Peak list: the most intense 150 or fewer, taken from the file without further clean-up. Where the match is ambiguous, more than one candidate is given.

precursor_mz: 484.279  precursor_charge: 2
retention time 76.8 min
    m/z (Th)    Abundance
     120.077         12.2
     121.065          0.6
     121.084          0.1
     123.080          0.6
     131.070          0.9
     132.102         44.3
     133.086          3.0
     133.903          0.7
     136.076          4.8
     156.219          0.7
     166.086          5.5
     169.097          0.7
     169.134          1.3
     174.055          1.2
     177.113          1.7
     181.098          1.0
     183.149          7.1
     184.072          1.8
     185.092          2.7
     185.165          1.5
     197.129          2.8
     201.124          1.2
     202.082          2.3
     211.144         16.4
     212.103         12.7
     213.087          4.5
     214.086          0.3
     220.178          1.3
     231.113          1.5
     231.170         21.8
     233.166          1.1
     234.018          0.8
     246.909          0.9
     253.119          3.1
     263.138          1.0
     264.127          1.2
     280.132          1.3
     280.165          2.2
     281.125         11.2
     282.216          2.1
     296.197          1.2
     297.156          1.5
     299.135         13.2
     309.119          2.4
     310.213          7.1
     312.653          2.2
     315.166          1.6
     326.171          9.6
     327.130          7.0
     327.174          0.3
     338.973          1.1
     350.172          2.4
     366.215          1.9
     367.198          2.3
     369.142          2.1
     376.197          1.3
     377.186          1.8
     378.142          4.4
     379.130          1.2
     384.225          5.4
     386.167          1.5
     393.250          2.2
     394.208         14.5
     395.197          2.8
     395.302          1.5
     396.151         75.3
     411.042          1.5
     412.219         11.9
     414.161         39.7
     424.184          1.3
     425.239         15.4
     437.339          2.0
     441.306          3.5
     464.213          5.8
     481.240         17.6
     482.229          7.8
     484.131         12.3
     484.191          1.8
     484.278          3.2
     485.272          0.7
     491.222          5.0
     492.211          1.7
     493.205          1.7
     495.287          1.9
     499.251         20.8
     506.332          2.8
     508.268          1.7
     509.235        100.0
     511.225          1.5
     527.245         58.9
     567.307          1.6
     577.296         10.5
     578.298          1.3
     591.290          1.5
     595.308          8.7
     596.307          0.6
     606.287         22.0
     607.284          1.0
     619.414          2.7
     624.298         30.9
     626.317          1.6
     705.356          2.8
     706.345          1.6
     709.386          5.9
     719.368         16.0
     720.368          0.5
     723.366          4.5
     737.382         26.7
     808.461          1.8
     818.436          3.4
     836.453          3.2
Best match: DPNSIPLVL (99%)
Elemental formula: C44H74N10O14 | Calculated monoisotopic mass: 966.5386 Da | Source protein: CCR4-NOT transcription complex subunit 6-like (CNOT6L, Q96LI5) | Measured neutral mass: 966.543 Da
Peak assignments: y1 (132.102) | NS-H2O internal (184.072) | a2 (185.092) | SI internal (201.124) | NS internal (202.082) | PN internal (212.103) | b2 (213.087) | y2 (231.170) | NSI-H2O internal (297.156) | a3 (299.135) | b3-H2O (309.119) | NSI internal (315.166) | b3 (327.130) | a4 (386.167) | b4-H2O (396.151) | PNSI internal (412.219) | b4 (414.161) | y4 (441.306) | p^2 (484.278) | a5 (499.251) | b5-H2O (509.235) | b5 (527.245) | a6 (596.307) | b6-H2O (606.287) | b6 (624.298) | a7 (709.386) | b7-H2O (719.368) | b7-H2O+i (720.368) | b7 (737.382) | a8 (808.461) | b8-H2O (818.436) | b8 (836.453)
Likely interfering peptide: LPVPVIPSF (2+, m/z 484.80): y1 (166.086) | b2 (211.144) | y2 (253.119) | b3 (310.213) | y3 (350.172) | b5 (506.332) | b6 (619.414)

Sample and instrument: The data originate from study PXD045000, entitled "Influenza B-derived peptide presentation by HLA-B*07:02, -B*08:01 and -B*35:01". The sample is from Homo sapiens. Conditions of this sample: strain: C1R.B*35:01; material: B-lymphoblastoid cells; genotype: transfected with HLA-B*35:01; treatment: uninfected; extract: HLA class I peptides immunopurified with W6/32 antibody; fraction: pool 8. The peptides were not produced by a protease digestion step. The data come from Q Exactive.